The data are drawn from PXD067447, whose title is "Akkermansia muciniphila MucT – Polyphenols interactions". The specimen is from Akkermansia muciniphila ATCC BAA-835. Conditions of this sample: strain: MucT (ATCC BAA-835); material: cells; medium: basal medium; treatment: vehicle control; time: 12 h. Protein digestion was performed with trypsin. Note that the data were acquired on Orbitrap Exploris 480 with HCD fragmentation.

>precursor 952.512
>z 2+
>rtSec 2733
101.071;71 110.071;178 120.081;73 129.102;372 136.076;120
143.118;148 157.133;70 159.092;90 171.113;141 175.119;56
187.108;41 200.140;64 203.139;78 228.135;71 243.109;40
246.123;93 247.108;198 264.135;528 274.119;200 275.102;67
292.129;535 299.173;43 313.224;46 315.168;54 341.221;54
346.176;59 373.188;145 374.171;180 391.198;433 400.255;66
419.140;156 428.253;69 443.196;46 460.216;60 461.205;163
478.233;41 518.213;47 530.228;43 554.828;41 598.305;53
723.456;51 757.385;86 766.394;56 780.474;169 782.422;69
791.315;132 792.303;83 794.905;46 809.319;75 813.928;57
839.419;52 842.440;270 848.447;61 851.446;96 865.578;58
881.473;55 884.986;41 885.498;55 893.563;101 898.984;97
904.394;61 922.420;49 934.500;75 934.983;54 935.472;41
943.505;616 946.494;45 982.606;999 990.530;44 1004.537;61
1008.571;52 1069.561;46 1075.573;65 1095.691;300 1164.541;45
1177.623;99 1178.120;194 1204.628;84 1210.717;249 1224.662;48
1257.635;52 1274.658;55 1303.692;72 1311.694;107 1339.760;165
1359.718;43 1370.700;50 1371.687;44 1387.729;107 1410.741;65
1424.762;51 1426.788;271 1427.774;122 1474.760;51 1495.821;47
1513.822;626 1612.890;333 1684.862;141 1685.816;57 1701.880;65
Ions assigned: 203.139 = y2 | 982.606 = y10 | 1095.691 = y11 | 1210.717 = y12 | 1339.760 = y13 | 1426.788 = y14 | 1513.822 = y15 | 1612.890 = y16 | 292.129 = b2 | 391.198 = b3 | 478.233 = b4 | 922.420 = b8 | 1387.729 = b12 | 1474.760 = b13 | 766.394 = b14++ | 1701.880 = b16 | 851.446 = b16++ | 1495.821 = y15-H2O | 274.119 = b2-H2O | 275.102 = b2-NH3 | 373.188 = b3-H2O | 374.171 = b3-NH3 | 460.216 = b4-H2O | 461.205 = b4-NH3 | 791.315 = b7-H2O | 792.303 = b7-NH3 | 1370.700 = b12-NH3 | 757.385 = b14-H2O++ | 813.928 = b15-H2O++ | 1684.862 = b16-NH3 | 842.440 = b16-H2O++ | 898.984 = b17-H2O++ | 101.071 = a1 | 264.135 = a2 | 943.505 = parent-H2O++ | 143.118 = int. GL-CO | 171.113 = int. GL | 187.108 = int. VS | 228.135 = int. GLG | 315.168 = int. SGLG | 341.221 = int. GLGI | 419.140 = int. SSED | 136.076 = immonium Y
Peptide call: QYVSSEDIPRVLSGLGIA [very high]
Modifications: none
Elemental formula: C84H138N22O28
Calculated mass: 1903.0051 Da
Matched intensity: 66%
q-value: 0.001
Protein: Small ribosomal subunit protein uS8 (rpsH, B2UQM4)
Location: 88-105
Species: Akkermansia muciniphila
Peptide ends: one end was not made by the enzyme